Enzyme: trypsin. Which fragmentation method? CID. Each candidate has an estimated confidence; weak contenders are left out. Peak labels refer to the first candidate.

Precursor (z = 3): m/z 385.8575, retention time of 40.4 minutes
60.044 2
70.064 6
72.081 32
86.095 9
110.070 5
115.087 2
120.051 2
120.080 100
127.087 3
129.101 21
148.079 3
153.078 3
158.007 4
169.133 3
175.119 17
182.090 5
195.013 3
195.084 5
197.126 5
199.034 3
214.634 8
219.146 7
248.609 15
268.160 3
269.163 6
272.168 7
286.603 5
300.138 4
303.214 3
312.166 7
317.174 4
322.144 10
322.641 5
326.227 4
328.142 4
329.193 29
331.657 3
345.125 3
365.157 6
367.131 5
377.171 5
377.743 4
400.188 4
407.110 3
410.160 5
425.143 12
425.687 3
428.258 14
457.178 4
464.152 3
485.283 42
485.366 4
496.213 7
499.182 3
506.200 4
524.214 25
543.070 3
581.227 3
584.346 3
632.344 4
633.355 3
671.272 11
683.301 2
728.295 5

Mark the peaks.
imm. P 70.064
imm. V 72.081
imm. H 110.070
imm. F 120.080
y(1) 175.119
b(2) 195.084
y(4)^2 214.634
y(2) 272.168
y(3)-NH3 312.166
y(3) 329.193
b(4) 425.143
y(4) 428.258
y(5) 485.283
a(5) 496.213
b(5)-H2O 506.200
b(5) 524.214
y(6) 632.344
b(6) 671.272
b(7) 728.295

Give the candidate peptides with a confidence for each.
GHDDVFGVGPR, probability 0.99

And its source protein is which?
Nucleotide pyrophosphatase (HFX_0702, I3R2G5), residues 386 to 396; it is shared, with other genes numbering 1.

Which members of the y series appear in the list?
y1, y2, y3, y4, y5 and y6.

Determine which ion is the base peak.
m/z 120.080 is due to imm. F, that is, the immonium ion of phenylalanine.